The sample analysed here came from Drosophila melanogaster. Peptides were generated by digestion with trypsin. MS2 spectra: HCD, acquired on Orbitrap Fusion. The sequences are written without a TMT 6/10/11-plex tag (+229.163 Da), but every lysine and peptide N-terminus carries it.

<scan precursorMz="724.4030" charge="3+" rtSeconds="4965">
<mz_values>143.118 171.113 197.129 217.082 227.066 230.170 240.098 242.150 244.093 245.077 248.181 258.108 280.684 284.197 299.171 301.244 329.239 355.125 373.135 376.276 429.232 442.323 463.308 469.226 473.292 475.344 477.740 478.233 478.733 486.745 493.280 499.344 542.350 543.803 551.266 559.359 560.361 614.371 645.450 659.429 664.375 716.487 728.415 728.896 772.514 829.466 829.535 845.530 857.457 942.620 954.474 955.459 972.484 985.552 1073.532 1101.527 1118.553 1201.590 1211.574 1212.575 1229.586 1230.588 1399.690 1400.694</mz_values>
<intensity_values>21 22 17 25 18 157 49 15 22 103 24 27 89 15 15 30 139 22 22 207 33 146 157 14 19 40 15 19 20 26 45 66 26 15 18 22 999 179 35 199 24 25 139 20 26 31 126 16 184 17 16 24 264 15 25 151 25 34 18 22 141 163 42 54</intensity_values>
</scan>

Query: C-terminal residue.
Lysine [K].

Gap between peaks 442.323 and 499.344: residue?
Observed difference: 57.021. Matching residue: glycine (G). Residue mass: 57.021.

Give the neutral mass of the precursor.
2170.187 Da, found by subtracting 1.00728 from the m/z and multiplying the difference by 3.

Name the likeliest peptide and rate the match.
- VLGDNEDEQIGIVPSK (almost certain)

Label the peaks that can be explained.
376.28 [y1 +K], 463.31 [y2 +S], 560.36 [y3 +P], 280.68 [y3²⁺], 659.43 [y4 +V], 772.51 [y5 +I], 829.54 [y6 +G], 942.62 [y7 +I], 329.24 [b1 +V], 442.32 [b2 +L], 499.34 [b3 +G], 614.37 [b4 +D], 728.42 [b5 +N], 857.46 [b6 +E], 972.48 [b7 +D], 1101.53 [b8 +E], 1229.59 [b9 +Q], 1399.69 [b11 +IG], 542.35 [y3-H2O], 954.47 [b7-H2O], 955.46 [b7-NH3], 1211.57 [b9-H2O], 301.24 [a1], 829.47 [a6], 1073.53 [a8], 1201.59 [a9], 143.12 [internal LG-CO], 171.11 [internal LG], 197.13 [internal VP], 217.08 [internal ED-CO], 227.07 [internal ED-H2O], 240.10 [internal EQ-H2O], 242.15 [internal QI], 244.09 [internal NE], 245.08 [internal ED], 258.11 [internal EQ], 284.20 [internal IGI], 299.17 [internal QIG], 355.13 [internal DEQ-H2O], 373.14 [internal DEQ], 230.17 [intact tag], 1212.58 [b9-H2O iso1], 1230.59 [b9 iso1], 1400.69 [b11 iso1]

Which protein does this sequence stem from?
Disks large 1 tumor suppressor protein (dlg1, P31007), residues 668 to 683; number of other genes with the same peptide: 1.

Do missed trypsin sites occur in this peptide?
No, none.

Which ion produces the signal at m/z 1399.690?
Peak m/z 1399.690 -> b11: the first 11 residues (VLGDNEDEQIG), charge 1+.